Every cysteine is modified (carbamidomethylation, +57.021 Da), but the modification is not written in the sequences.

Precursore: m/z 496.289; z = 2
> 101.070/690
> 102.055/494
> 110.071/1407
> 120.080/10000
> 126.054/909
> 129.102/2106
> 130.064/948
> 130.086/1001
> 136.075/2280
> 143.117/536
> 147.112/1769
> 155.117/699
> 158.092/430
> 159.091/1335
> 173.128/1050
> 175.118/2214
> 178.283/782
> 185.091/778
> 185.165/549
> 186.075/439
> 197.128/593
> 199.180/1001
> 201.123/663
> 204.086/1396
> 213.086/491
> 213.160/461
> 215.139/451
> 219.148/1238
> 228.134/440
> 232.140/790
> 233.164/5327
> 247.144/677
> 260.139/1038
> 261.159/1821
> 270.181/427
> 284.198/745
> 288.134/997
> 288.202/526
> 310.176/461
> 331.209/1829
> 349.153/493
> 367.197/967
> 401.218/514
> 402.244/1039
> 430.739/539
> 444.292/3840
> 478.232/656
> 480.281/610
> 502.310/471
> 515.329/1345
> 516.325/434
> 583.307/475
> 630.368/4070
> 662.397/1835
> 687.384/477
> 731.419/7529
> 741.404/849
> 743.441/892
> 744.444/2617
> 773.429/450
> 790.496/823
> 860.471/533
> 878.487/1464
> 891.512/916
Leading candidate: LFTWIVGR
Reliability: 0.99
Not ruled out: none close
Molecular formula: C49H74N12O10
Explained intensity: 53%
Residues the ladder does not order: none
Peak identities: 120.080 immonium F; 158.092 y(1)-NH3; 159.091 immonium W; 175.118 y(1); 185.165 internal IV-CO; 213.160 internal IV; 232.140 y(2); 233.164 a(2); 260.139 internal TW-CO; 261.159 b(2); 270.181 internal IVG; 288.134 internal TW; 331.209 y(3); 401.218 internal TWI; 430.739 y(7)-H2O²⁺; 444.292 y(4); 630.368 y(5); 731.419 y(6); 860.471 y(7)-H2O; 878.487 y(7)

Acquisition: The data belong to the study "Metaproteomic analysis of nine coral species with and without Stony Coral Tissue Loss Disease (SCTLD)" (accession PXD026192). Experimental condition: organism: Dichocoenia stokesii; material: coral nubbin (tissue with skeleton). Proteolysis was carried out with trypsin. Data were collected on Orbitrap Fusion Lumos.